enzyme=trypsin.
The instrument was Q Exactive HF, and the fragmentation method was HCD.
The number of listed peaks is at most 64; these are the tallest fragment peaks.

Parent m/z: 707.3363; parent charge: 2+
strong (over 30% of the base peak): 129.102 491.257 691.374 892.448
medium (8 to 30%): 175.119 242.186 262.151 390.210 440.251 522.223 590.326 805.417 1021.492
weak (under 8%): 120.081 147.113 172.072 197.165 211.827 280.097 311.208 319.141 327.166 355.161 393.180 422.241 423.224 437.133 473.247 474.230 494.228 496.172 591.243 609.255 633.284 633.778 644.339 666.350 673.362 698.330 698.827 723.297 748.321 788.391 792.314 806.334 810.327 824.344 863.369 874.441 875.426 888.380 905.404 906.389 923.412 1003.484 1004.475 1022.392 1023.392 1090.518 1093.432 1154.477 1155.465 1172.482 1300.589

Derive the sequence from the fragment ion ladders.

The precursor sits at m/z 707.3363 with charge 2+, so the neutral mass is 1412.658 Da.

Start at 19.018 (water plus a proton) and follow the y series from the C-terminus:
y1 175.119: +156.101 = R
y2 262.151: +87.032 = S
y3 390.210: +128.059 = Q
y4 491.257: +101.047 = T
y5 590.326: +99.069 = V
y6 691.374: +101.048 = T
y7 805.417: +114.043 = N
y8 892.448: +87.031 = S
y9 1021.492: +129.044 = E
y10 1172.482: +150.990 = C(+47.98)
y11 1300.589: +128.107 = K
Interval from the last y ion to the full peptide (MH+): 113.08 = L/I

b ladder as read from the N-terminus, with a proton (1.007) as the base:
b2 242.186: +241.179 = a mass that would fit K + L/I
b3 393.180: +150.994 = C(+47.98)
b4 522.223: +129.043 = E
b5 609.255: +87.032 = S
b6 723.297: +114.042 = N
b7 824.344: +101.047 = T
b8 923.412: +99.068 = V

The matched sequence, IKC(+47.98)ESNTVTQSR, has a theoretical mass of 1412.657 Da. The mass differences alone cannot distinguish L from I.

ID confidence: 90%
Fragment ions:
  175.119 y1
  242.186 b2
  262.151 y2
  280.097 int KC(+47.98)
  390.210 y3
  393.180 b3
  473.247 y4-H2O
  474.230 y4-NH3
  491.257 y4
  494.228 a4
  496.172 int KC(+47.98)ES
  522.223 b4
  590.326 y5
  591.243 b5-H2O
  609.255 b5
  673.362 y6-H2O
  691.374 y6
  698.330 p-H2O++
  698.827 p-NH3++
  723.297 b6
  788.391 y7-NH3
  805.417 y7
  806.334 b7-H2O
  824.344 b7
  874.441 y8-H2O
  875.426 y8-NH3
  892.448 y8
  905.404 b8-H2O
  906.389 b8-NH3
  923.412 b8
  1003.484 y9-H2O
  1021.492 y9
  1154.477 y10-H2O
  1155.465 y10-NH3
  1172.482 y10
  1300.589 y11